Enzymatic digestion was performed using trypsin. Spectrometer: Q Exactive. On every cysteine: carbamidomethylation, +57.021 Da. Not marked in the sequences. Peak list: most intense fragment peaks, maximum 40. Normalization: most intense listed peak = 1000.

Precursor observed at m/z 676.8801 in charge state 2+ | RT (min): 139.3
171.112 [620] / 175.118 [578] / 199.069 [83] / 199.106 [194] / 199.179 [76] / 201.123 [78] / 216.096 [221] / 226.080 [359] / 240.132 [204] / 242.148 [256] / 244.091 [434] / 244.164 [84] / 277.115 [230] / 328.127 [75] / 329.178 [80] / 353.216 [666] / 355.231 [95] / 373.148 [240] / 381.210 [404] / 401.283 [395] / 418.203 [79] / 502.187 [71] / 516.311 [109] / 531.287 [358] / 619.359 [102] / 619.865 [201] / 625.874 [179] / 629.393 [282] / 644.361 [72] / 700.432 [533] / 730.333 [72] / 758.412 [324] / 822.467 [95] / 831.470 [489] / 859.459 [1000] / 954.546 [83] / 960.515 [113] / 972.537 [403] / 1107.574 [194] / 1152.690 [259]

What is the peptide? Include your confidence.
1) (pyro)-QGVIITNILQDR | 0.99

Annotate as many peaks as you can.
859.46 = y7, 353.22 = a4, 175.12 = y1, 381.21 = b4, 972.54 = y8, 531.29 = y4, 758.41 = y6, 240.13 = a3, 822.47 = b8, 355.23 = ILQ internal, 329.18 = ITN internal, 418.20 = y3, 644.36 = y5